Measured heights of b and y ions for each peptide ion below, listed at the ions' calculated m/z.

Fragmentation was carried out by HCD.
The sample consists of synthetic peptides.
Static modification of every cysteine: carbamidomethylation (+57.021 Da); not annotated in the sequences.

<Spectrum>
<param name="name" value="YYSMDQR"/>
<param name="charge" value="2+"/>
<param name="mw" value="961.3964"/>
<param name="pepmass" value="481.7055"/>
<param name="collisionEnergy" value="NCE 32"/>
<peak_list>
<ion mz="636.2770" int="1000" assignment="y5+"/>
<ion mz="303.1775" int="590" assignment="y2+"/>
<ion mz="799.3403" int="250" assignment="y6+"/>
<ion mz="175.1190" int="130" assignment="y1+"/>
<ion mz="327.1339" int="80" assignment="b2+"/>
<ion mz="549.2449" int="70" assignment="y4+"/>
<ion mz="418.2045" int="60" assignment="y3+"/>
</peak_list>
</Spectrum>

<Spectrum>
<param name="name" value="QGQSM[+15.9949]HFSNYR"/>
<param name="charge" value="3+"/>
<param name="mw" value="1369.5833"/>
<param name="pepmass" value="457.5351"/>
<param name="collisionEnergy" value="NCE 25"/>
<peak_list>
<ion mz="529.2296" int="1000" assignment="y8++"/>
<ion mz="539.2573" int="520" assignment="y4+"/>
<ion mz="412.1959" int="500" assignment="y6++"/>
<ion mz="485.7136" int="360" assignment="y7++"/>
<ion mz="686.3256" int="350" assignment="y5+"/>
<ion mz="621.7697" int="270" assignment="y10++"/>
<ion mz="186.0873" int="160" assignment="b2+"/>
<ion mz="823.3846" int="100" assignment="y6+"/>
<ion mz="338.1823" int="80" assignment="y2+"/>
<ion mz="593.2589" int="80" assignment="y9++"/>
<ion mz="343.6665" int="50" assignment="y5++"/>
<ion mz="175.1190" int="40" assignment="y1+"/>
<ion mz="343.1398" int="20" assignment="b6++"/>
</peak_list>
</Spectrum>

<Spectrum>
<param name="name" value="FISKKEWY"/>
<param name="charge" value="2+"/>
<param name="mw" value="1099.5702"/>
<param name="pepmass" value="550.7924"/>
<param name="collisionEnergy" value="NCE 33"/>
<peak_list>
<ion mz="840.4250" int="1000" assignment="y6+"/>
<ion mz="261.1598" int="280" assignment="b2+"/>
<ion mz="625.2980" int="240" assignment="y4+"/>
<ion mz="182.0812" int="230" assignment="y1+"/>
<ion mz="753.3930" int="130" assignment="y5+"/>
<ion mz="733.4243" int="110" assignment="b6+"/>
<ion mz="420.7162" int="100" assignment="y6++"/>
<ion mz="477.2582" int="100" assignment="y7++"/>
<ion mz="368.1605" int="90" assignment="y2+"/>
<ion mz="919.5036" int="90" assignment="b7+"/>
<ion mz="953.5091" int="90" assignment="y7+"/>
</peak_list>
</Spectrum>

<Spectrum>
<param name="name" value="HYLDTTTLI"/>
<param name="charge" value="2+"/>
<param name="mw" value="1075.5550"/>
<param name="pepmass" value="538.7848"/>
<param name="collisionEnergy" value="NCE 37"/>
<peak_list>
<ion mz="301.1295" int="1000" assignment="b2+"/>
<ion mz="529.2405" int="770" assignment="b4+"/>
<ion mz="132.1019" int="520" assignment="y1+"/>
<ion mz="245.1860" int="330" assignment="y2+"/>
<ion mz="414.2136" int="320" assignment="b3+"/>
<ion mz="630.2882" int="260" assignment="b5+"/>
<ion mz="832.3835" int="150" assignment="b7+"/>
<ion mz="731.3359" int="100" assignment="b6+"/>
</peak_list>
</Spectrum>

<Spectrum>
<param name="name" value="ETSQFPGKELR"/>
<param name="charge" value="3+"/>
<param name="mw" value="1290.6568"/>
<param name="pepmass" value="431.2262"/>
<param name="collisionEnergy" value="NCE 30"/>
<peak_list>
<ion mz="350.2110" int="1000" assignment="y6++"/>
<ion mz="699.4148" int="700" assignment="y6+"/>
<ion mz="423.7452" int="430" assignment="y7++"/>
<ion mz="602.3621" int="310" assignment="y5+"/>
<ion mz="531.2905" int="240" assignment="y9++"/>
<ion mz="288.2030" int="190" assignment="y2+"/>
<ion mz="846.4832" int="150" assignment="y7+"/>
<ion mz="417.2456" int="140" assignment="y3+"/>
<ion mz="175.1190" int="80" assignment="y1+"/>
<ion mz="545.3406" int="60" assignment="y4+"/>
<ion mz="301.6847" int="50" assignment="y5++"/>
<ion mz="487.7745" int="30" assignment="y8++"/>
<ion mz="581.8144" int="30" assignment="y10++"/>
<ion mz="273.1739" int="20" assignment="y4++"/>
</peak_list>
</Spectrum>

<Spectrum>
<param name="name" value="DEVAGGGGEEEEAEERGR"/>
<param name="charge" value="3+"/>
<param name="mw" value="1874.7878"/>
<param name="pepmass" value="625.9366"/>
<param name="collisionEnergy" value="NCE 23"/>
<peak_list>
<ion mz="766.8322" int="1000" assignment="y15++"/>
<ion mz="731.3137" int="720" assignment="y14++"/>
<ion mz="245.0768" int="360" assignment="b2+"/>
<ion mz="816.3665" int="330" assignment="y16++"/>
<ion mz="344.1452" int="220" assignment="b3+"/>
<ion mz="702.8029" int="140" assignment="y13++"/>
<ion mz="415.1823" int="80" assignment="b4+"/>
<ion mz="674.2922" int="50" assignment="y12++"/>
<ion mz="472.2038" int="20" assignment="b5+"/>
<ion mz="645.7815" int="20" assignment="y11++"/>
</peak_list>
</Spectrum>

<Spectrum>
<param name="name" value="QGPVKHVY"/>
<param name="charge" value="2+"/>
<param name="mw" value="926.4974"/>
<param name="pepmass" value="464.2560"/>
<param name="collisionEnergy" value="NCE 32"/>
<peak_list>
<ion mz="182.0812" int="1000" assignment="y1+"/>
<ion mz="418.2085" int="680" assignment="y3+"/>
<ion mz="281.1496" int="620" assignment="y2+"/>
<ion mz="546.3035" int="530" assignment="y4+"/>
<ion mz="742.4246" int="510" assignment="y6+"/>
<ion mz="371.7159" int="330" assignment="y6++"/>
<ion mz="186.0873" int="270" assignment="b2+"/>
<ion mz="373.7190" int="270" assignment="b7++"/>
<ion mz="799.4461" int="220" assignment="y7+"/>
<ion mz="400.2267" int="190" assignment="y7++"/>
<ion mz="510.3035" int="130" assignment="b5+"/>
<ion mz="645.3719" int="120" assignment="y5+"/>
<ion mz="647.3624" int="120" assignment="b6+"/>
</peak_list>
</Spectrum>

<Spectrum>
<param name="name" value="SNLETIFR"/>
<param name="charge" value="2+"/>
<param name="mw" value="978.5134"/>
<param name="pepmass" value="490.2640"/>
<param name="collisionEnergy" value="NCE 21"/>
<peak_list>
<ion mz="536.3191" int="1000" assignment="y4+"/>
<ion mz="665.3617" int="940" assignment="y5+"/>
<ion mz="202.0822" int="900" assignment="b2+"/>
<ion mz="778.4457" int="850" assignment="y6+"/>
<ion mz="315.1663" int="300" assignment="b3+"/>
<ion mz="322.1874" int="190" assignment="y2+"/>
<ion mz="435.2714" int="190" assignment="y3+"/>
<ion mz="389.7265" int="120" assignment="y6++"/>
<ion mz="444.2089" int="100" assignment="b4+"/>
<ion mz="175.1190" int="60" assignment="y1+"/>
<ion mz="446.7480" int="50" assignment="y7++"/>
<ion mz="545.2566" int="30" assignment="b5+"/>
<ion mz="658.3406" int="10" assignment="b6+"/>
<ion mz="892.4887" int="10" assignment="y7+"/>
</peak_list>
</Spectrum>

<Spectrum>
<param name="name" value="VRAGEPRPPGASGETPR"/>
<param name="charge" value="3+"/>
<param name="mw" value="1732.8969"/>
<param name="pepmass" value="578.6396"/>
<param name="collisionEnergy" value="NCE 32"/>
<peak_list>
<ion mz="611.3204" int="1000" assignment="y12++"/>
<ion mz="513.2780" int="470" assignment="b5+"/>
<ion mz="739.8710" int="280" assignment="y15++"/>
<ion mz="681.3497" int="170" assignment="b14++"/>
<ion mz="484.7434" int="150" assignment="y10++"/>
<ion mz="383.7196" int="140" assignment="b7++"/>
<ion mz="968.4796" int="140" assignment="y10+"/>
<ion mz="731.8735" int="130" assignment="b15++"/>
<ion mz="373.2194" int="60" assignment="y3+"/>
<ion mz="704.3524" int="50" assignment="y14++"/>
<ion mz="871.4268" int="50" assignment="y9+"/>
<ion mz="256.1768" int="40" assignment="b2+"/>
<ion mz="175.1190" int="30" assignment="y1+"/>
<ion mz="436.2170" int="30" assignment="y9++"/>
<ion mz="646.3155" int="30" assignment="y6+"/>
<ion mz="272.1717" int="20" assignment="y2+"/>
<ion mz="559.2834" int="20" assignment="y5+"/>
<ion mz="616.8284" int="20" assignment="b13++"/>
<ion mz="717.3526" int="20" assignment="y7+"/>
<ion mz="774.3741" int="20" assignment="y8+"/>
<ion mz="780.3999" int="20" assignment="b16++"/>
</peak_list>
</Spectrum>

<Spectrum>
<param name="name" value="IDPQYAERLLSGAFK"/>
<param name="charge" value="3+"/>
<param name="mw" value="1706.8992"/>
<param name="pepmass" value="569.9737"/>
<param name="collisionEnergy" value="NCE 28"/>
<peak_list>
<ion mz="740.4014" int="1000" assignment="y13++"/>
<ion mz="229.1183" int="180" assignment="b2+"/>
<ion mz="797.9149" int="167" assignment="y14++"/>
<ion mz="627.8457" int="154" assignment="y11++"/>
<ion mz="691.8750" int="90" assignment="y12++"/>
<ion mz="183.1128" int="38" assignment="y3++"/>
<ion mz="546.3140" int="38" assignment="y10++"/>
<ion mz="147.1128" int="26" assignment="y1+"/>
<ion mz="294.1812" int="13" assignment="y2+"/>
<ion mz="509.2718" int="13" assignment="y5+"/>
</peak_list>
</Spectrum>

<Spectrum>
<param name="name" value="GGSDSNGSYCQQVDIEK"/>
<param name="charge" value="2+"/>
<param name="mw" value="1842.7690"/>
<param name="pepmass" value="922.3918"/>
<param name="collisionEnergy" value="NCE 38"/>
<peak_list>
<ion mz="504.2664" int="1000" assignment="y4+"/>
<ion mz="276.1554" int="600" assignment="y2+"/>
<ion mz="603.3348" int="520" assignment="y5+"/>
<ion mz="147.1128" int="450" assignment="y1+"/>
<ion mz="389.2395" int="430" assignment="y3+"/>
<ion mz="1019.4826" int="360" assignment="y8+"/>
<ion mz="202.0822" int="350" assignment="b3+"/>
<ion mz="731.3934" int="260" assignment="y6+"/>
<ion mz="317.1092" int="230" assignment="b4+"/>
<ion mz="1326.5995" int="230" assignment="y11+"/>
<ion mz="1182.5459" int="220" assignment="y9+"/>
<ion mz="115.0502" int="170" assignment="b2+"/>
<ion mz="404.1412" int="170" assignment="b5+"/>
<ion mz="859.4520" int="170" assignment="y7+"/>
<ion mz="1269.5780" int="90" assignment="y10+"/>
</peak_list>
</Spectrum>

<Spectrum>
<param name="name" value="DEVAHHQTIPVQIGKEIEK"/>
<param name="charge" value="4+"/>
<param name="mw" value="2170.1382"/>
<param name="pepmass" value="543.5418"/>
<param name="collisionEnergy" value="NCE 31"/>
<peak_list>
<ion mz="570.8348" int="1000" assignment="y10++"/>
<ion mz="245.0768" int="820" assignment="b2+"/>
<ion mz="703.3985" int="590" assignment="y6+"/>
<ion mz="643.0302" int="470" assignment="y17+++"/>
<ion mz="816.4825" int="450" assignment="y7+"/>
<ion mz="516.2489" int="370" assignment="b9++"/>
<ion mz="610.0074" int="330" assignment="y16+++"/>
<ion mz="459.7068" int="310" assignment="b8++"/>
<ion mz="147.1128" int="220" assignment="y1+"/>
<ion mz="944.5411" int="220" assignment="y8+"/>
<ion mz="1140.6624" int="200" assignment="y10+"/>
<ion mz="614.3094" int="180" assignment="b11++"/>
<ion mz="564.7753" int="170" assignment="b10++"/>
<ion mz="586.3283" int="170" assignment="y15+++"/>
<ion mz="810.4594" int="170" assignment="y14++"/>
<ion mz="1031.4905" int="160" assignment="b9+"/>
<ion mz="472.7742" int="120" assignment="y8++"/>
<ion mz="344.1452" int="110" assignment="b3+"/>
<ion mz="409.1830" int="110" assignment="b7++"/>
<ion mz="408.7449" int="90" assignment="y7++"/>
<ion mz="540.6420" int="90" assignment="y14+++"/>
<ion mz="389.2395" int="80" assignment="y3+"/>
<ion mz="627.3768" int="80" assignment="y11++"/>
<ion mz="276.1554" int="70" assignment="y2+"/>
<ion mz="380.8923" int="70" assignment="y10+++"/>
<ion mz="518.2820" int="70" assignment="y4+"/>
<ion mz="741.9299" int="70" assignment="y13++"/>
<ion mz="918.4064" int="70" assignment="b8+"/>
<ion mz="352.2029" int="60" assignment="y6++"/>
<ion mz="646.3770" int="60" assignment="y5+"/>
<ion mz="689.3002" int="60" assignment="b6+"/>
<ion mz="522.3084" int="50" assignment="y9++"/>
<ion mz="677.9006" int="50" assignment="y12++"/>
<ion mz="1043.6095" int="50" assignment="y9+"/>
<ion mz="323.6921" int="20" assignment="y5++"/>
<ion mz="345.1537" int="20" assignment="b6++"/>
<ion mz="552.2413" int="20" assignment="b5+"/>
<ion mz="817.3588" int="20" assignment="b7+"/>
</peak_list>
</Spectrum>

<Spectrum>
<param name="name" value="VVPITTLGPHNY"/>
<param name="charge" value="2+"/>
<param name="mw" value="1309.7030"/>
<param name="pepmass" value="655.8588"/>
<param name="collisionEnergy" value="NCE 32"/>
<peak_list>
<ion mz="902.4366" int="1000" assignment="y8+"/>
<ion mz="1112.5735" int="450" assignment="y10+"/>
<ion mz="182.0812" int="350" assignment="y1+"/>
<ion mz="587.2573" int="330" assignment="y5+"/>
<ion mz="556.7904" int="230" assignment="y10++"/>
<ion mz="700.3413" int="210" assignment="y6+"/>
<ion mz="801.3890" int="200" assignment="y7+"/>
<ion mz="1015.5208" int="180" assignment="y9+"/>
<ion mz="530.2358" int="160" assignment="y4+"/>
<ion mz="199.1441" int="150" assignment="b2+"/>
<ion mz="433.1830" int="120" assignment="y3+"/>
<ion mz="296.1969" int="40" assignment="b3+"/>
</peak_list>
</Spectrum>